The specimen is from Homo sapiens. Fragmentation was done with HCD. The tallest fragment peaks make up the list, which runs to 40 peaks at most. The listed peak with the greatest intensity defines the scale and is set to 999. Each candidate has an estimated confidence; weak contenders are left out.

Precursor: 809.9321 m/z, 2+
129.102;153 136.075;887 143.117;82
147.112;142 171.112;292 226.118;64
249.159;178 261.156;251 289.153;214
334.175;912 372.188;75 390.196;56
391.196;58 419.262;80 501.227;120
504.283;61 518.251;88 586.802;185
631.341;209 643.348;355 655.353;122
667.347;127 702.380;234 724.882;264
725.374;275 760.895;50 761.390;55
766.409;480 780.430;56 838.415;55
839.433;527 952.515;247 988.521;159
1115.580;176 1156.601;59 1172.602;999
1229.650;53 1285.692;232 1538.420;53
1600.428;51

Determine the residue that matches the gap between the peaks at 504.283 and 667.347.
The gap is 163.064, which matches tyrosine (Y), residue mass 163.063.

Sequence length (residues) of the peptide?
14 residues in total.

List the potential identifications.
VAYIGYLHAIQENK [99%]

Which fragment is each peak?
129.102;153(y1-H2O) 136.075;887(immonium Y) 143.117;82(a2)
147.112;142(y1) 171.112;292(b2) 226.118;64(?)
249.159;178(?) 261.156;251(y2) 289.153;214(?)
334.175;912(b3) 372.188;75(y3-H2O) 390.196;56(y3)
391.196;58(?) 419.262;80(?) 501.227;120(y4-NH3)
504.283;61(b5) 518.251;88(y4) 586.802;185(y10 2+)
631.341;209(y5) 643.348;355(y11 2+) 655.353;122(?)
667.347;127(b6) 702.380;234(y6) 724.882;264(y12 2+)
725.374;275(?) 760.895;50(?) 761.390;55(?)
766.409;480(?) 780.430;56(b7) 838.415;55(?)
839.433;527(y7) 952.515;247(y8) 988.521;159(b9)
1115.580;176(y9) 1156.601;59(?) 1172.602;999(y10)
1229.650;53(b11) 1285.692;232(y11) 1538.420;53(?)
1600.428;51(?)

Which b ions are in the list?
b2, b3, b5, b6, b7, b9 and b11.

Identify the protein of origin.
Small integral membrane protein 8 (SMIM8, Q96KF7), residues 61 to 74.

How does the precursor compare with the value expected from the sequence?
Error in ppm: -1.1 (calculated m/z 809.9330).